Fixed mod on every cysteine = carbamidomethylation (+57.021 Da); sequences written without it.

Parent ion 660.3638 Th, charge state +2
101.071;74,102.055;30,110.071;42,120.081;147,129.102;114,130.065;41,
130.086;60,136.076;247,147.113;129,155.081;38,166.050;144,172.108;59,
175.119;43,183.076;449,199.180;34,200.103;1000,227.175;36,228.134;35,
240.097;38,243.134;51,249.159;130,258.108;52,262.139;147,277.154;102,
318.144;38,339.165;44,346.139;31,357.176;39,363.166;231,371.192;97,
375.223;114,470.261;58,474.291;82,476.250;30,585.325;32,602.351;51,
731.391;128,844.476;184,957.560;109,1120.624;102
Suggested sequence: AQYLLEQVLDK
Confidence: 0.99
Formula: C60H98N14O19; Calculated mass: 1318.7133 Da; Precursor mass error: -0.2 ppm; Intensity explained: 89%; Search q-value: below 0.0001; Protein match: Pyruvate dehydrogenase E1 component (aceE, B6ELF6); Location: 32-42; Protein's organism: Aliivibrio salmonicida; Precursor neutral mass: 1318.713 Da
Peak annotations:
101.071;74 <Q immonium>,102.055;30 <E immonium>,110.071;42 <unassigned>,120.081;147 <unassigned>,129.102;114 <y1-H2O>,130.065;41 <unassigned>,
130.086;60 <y1-NH3>,136.076;247 <Y immonium>,147.113;129 <y1>,155.081;38 <unassigned>,166.050;144 <unassigned>,172.108;59 <a2>,
175.119;43 <unassigned>,183.076;449 <b2-NH3>,199.180;34 <LL-CO internal>,200.103;1000 <b2>,227.175;36 <LL internal>,228.134;35 <QV internal>,
240.097;38 <EQ-H2O internal>,243.134;51 <LE internal>,249.159;130 <YL-CO internal>,258.108;52 <EQ internal>,262.139;147 <y2>,277.154;102 <YL internal>,
318.144;38 <unassigned>,339.165;44 <EQV-H2O internal>,346.139;31 <b3-NH3>,357.176;39 <EQV internal>,363.166;231 <b3>,371.192;97 <LEQ internal>,
375.223;114 <y3>,470.261;58 <LEQV internal>,474.291;82 <y4>,476.250;30 <b4>,585.325;32 <y5-NH3>,602.351;51 <y5>,
731.391;128 <y6>,844.476;184 <y7>,957.560;109 <y8>,1120.624;102 <y9>

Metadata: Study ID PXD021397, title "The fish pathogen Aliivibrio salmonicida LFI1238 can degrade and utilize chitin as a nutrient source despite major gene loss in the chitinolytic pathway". The sample was obtained from Aliivibrio salmonicida LFI1238. The proteins were cleaved with trypsin. Instrument: Q Exactive; fragmentation: HCD.